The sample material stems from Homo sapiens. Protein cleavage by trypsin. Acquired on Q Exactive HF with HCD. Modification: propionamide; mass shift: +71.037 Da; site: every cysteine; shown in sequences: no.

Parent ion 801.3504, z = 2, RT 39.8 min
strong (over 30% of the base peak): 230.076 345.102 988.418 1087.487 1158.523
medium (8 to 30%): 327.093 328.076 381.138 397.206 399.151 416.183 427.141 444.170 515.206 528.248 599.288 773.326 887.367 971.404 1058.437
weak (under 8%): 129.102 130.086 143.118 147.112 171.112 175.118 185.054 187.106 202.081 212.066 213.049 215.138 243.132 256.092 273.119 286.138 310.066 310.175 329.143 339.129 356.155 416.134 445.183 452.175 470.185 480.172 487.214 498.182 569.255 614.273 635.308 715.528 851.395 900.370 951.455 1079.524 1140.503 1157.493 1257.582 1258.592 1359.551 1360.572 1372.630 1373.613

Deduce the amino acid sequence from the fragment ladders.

The precursor appears at m/z 801.3504 with charge 2+; its neutral mass is 1600.686 Da.

y ions read from the C-terminal end; the starting point is water plus a proton (19.018):
y1 147.112: +128.094 = K
y2 310.175: +163.063 = Y
y3 397.206: +87.031 = S
y4 528.248: +131.042 = M
y5 599.288: +71.040 = A
y6 773.326: +174.038 = C(+71.04)
y7 887.367: +114.041 = N
y8 988.418: +101.051 = T
y9 1087.487: +99.069 = V
y10 1158.523: +71.036 = A
y11 1257.582: +99.059 = V
Beyond the last y ion, up to the whole peptide (MH+): 344.11 = an open gap

b ladder as read from the N-terminus, with a proton (1.007) as the base:
b2 230.076: +229.069 = tentatively D + N, order unknown
b3 345.102: +115.026 = D
b4 444.170: +99.068 = V
b5 515.206: +71.036 = A
b6 614.273: +99.067 = V

Reading, N- to C-terminus: (229.069 Da)DVAVTNCAMSYK (unresolved stretches are given as masses).

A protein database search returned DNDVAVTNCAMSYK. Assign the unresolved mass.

DN weighs 229.070, for the gap of 229.069.
The whole peptide comes to 1600.686 Da, against 1600.686 measured.

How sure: 99%
Interpreted peaks: 147.112 = y1 +K, 310.175 = y2 +Y, 397.206 = y3 +S, 528.248 = y4 +M, 599.288 = y5 +A, 773.326 = y6 +C, 887.367 = y7 +N, 988.418 = y8 +T, 1087.487 = y9 +V, 1158.523 = y10 +A, 1257.582 = y11 +V, 230.076 = b2 +DN, 345.102 = b3 +D, 444.170 = b4 +V, 515.206 = b5 +A, 614.273 = b6 +V, 129.102 = y1-H2O, 130.086 = y1-NH3, 1140.503 = y10-H2O, 212.066 = b2-H2O, 213.049 = b2-NH3, 327.093 = b3-H2O, 328.076 = b3-NH3, 427.141 = b4-NH3, 498.182 = b5-NH3, 202.081 = a2, 487.214 = a5, 143.118 = int VA-CO, 171.112 = int VA, 286.138 = int DVA, 329.143 = int NDV, 1258.592 = y11 M+1